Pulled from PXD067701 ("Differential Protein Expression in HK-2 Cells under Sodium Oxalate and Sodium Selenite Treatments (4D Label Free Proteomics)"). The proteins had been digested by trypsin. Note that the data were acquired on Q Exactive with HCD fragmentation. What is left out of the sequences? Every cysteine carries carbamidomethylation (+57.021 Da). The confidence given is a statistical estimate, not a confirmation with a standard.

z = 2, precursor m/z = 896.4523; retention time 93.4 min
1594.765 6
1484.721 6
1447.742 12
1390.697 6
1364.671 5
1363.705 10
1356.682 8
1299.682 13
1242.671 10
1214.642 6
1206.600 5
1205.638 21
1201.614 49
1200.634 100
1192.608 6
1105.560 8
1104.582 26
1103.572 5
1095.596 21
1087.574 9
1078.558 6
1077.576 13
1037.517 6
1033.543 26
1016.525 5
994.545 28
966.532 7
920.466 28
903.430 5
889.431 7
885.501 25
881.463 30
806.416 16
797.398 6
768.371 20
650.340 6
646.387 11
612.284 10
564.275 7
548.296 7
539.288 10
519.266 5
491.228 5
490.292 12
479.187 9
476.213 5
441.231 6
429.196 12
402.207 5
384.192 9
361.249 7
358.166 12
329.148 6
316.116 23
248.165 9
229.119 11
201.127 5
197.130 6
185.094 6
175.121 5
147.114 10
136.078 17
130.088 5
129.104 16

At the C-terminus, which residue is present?
Arginine, i.e. R.

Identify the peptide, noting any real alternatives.
IDEAYPSMPVGITGWR 0.99

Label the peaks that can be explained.
imm(Y) 136.078 | y1+ 175.121 | a2+ 201.127 | b2+ 229.119 | int. DEA 316.116 | b3+ 358.166 | b4+ 429.196 | y4+ 519.266 | y8+ 885.501 | y9+ 1016.525 | y10+ 1103.572 | y11+ 1200.634 | b13-H2O+ 1356.682 | y12+ 1363.705

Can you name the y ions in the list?
y1, y4, y8, y9, y10, y11 and y12.

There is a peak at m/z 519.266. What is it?
Ion: y4+. m/z: 519.266. Corresponds to the last 4 residues (TGWR), charge 1+.

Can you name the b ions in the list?
b2, b3 and b4.